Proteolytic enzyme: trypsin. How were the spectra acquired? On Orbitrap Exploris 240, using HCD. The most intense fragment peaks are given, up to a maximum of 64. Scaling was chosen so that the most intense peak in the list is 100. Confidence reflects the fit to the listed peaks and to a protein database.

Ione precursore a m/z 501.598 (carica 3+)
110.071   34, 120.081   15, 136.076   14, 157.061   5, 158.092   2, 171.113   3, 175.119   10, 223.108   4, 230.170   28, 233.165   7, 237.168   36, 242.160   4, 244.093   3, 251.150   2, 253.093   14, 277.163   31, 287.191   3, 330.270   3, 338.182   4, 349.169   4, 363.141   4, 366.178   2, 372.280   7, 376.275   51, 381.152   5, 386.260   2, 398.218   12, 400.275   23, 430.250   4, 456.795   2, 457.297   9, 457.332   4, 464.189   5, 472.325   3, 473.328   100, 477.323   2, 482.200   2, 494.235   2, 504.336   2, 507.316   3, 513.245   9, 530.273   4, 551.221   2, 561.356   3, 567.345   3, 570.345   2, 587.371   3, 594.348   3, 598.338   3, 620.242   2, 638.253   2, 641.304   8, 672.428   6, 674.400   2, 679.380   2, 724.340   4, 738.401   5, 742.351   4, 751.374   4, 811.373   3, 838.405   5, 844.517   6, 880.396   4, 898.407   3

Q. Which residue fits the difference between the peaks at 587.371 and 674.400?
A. Delta = 87.029; match: serine (S) (residue mass 87.032).

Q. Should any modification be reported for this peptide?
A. Yes. To report: a TMT 6/10/11-plex tag on K11.

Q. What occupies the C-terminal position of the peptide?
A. Lysine [K].

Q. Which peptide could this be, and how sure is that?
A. FIHDQTSSNPK[+229.1629]
Assignment confidence: very high

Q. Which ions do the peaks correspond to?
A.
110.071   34 [imm(H)], 120.081   15 [imm(F)], 136.076   14 [unknown], 157.061   5 [unknown], 158.092   2 [unknown], 171.113   3 [unknown], 175.119   10 [unknown], 223.108   4 [unknown], 230.170   28 [intact tag], 233.165   7 [a2], 237.168   36 [y2++], 242.160   4 [unknown], 244.093   3 [int(DQ)], 251.150   2 [int(IH)], 253.093   14 [int(HD)], 277.163   31 [unknown], 287.191   3 [unknown], 330.270   3 [unknown], 338.182   4 [unknown], 349.169   4 [unknown], 363.141   4 [unknown], 366.178   2 [int(IHD)], 372.280   7 [unknown], 376.275   51 [y1], 381.152   5 [int(HDQ)], 386.260   2 [unknown], 398.218   12 [b3], 400.275   23 [unknown], 430.250   4 [unknown], 456.795   2 [unknown], 457.297   9 [unknown], 457.332   4 [unknown], 464.189   5 [unknown], 472.325   3 [unknown], 473.328   100 [y2], 477.323   2 [unknown], 482.200   2 [int(HDQT)], 494.235   2 [int(IHDQ)], 504.336   2 [unknown], 507.316   3 [unknown], 513.245   9 [b4], 530.273   4 [unknown], 551.221   2 [unknown], 561.356   3 [unknown], 567.345   3 [unknown], 570.345   2 [y3-NH3], 587.371   3 [y3], 594.348   3 [unknown], 598.338   3 [unknown], 620.242   2 [unknown], 638.253   2 [unknown], 641.304   8 [b5], 672.428   6 [unknown], 674.400   2 [y4], 679.380   2 [unknown], 724.340   4 [b6-H2O], 738.401   5 [unknown], 742.351   4 [b6], 751.374   4 [unknown], 811.373   3 [b7-H2O], 838.405   5 [unknown], 844.517   6 [unknown], 880.396   4 [unknown], 898.407   3 [b8-H2O]

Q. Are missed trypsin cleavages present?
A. Missed sites: 0.